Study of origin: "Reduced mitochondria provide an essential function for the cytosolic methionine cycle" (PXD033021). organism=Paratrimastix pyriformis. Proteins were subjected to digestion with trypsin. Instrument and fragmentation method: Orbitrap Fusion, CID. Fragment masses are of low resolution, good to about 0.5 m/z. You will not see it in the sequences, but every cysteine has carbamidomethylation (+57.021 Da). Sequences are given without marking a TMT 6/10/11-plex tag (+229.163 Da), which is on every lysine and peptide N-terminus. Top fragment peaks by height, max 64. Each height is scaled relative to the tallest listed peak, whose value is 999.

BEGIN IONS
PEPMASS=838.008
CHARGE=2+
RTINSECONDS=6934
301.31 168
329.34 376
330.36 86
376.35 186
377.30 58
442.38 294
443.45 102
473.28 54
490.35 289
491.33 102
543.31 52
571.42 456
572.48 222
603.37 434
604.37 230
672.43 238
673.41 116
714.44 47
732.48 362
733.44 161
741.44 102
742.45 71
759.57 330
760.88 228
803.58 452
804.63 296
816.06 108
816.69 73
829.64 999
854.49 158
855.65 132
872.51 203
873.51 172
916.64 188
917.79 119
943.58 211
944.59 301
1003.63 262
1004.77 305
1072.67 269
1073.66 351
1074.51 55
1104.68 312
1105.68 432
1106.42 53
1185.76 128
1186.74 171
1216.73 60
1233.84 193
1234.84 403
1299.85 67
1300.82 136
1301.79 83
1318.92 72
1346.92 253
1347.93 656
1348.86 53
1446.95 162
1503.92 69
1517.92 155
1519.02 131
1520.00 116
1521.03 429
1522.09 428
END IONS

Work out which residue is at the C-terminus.
K (lysine).

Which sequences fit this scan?
VIETSLAELNK - 99%

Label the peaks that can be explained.
y1 at 376.35, y2 at 490.35, y3 at 603.37, y4 at 732.48, y5 at 803.58, y6 at 916.64, y7 at 1003.63, y8 at 1104.68, y9 at 1233.84, y10 at 1346.92, b1 at 329.34, b2 at 442.38, b3 at 571.42, b4 at 672.43, b5 at 759.57, b6 at 872.51, b7 at 943.58, b8 at 1072.67, b9 at 1185.76, b10 at 1299.85, y2-NH3 at 473.28, y4-H2O at 714.44, y9-NH3 at 1216.73, b5-H2O at 741.44, b6-H2O at 854.49, a1 at 301.31, a3 at 543.31, y1 iso1 at 377.30, b2 iso1 at 443.45, y2 iso1 at 491.33, b3 iso1 at 572.48, y3 iso1 at 604.37, b4 iso1 at 673.41, y4 iso1 at 733.44, y5 iso1 at 804.63, y6 iso1 at 917.79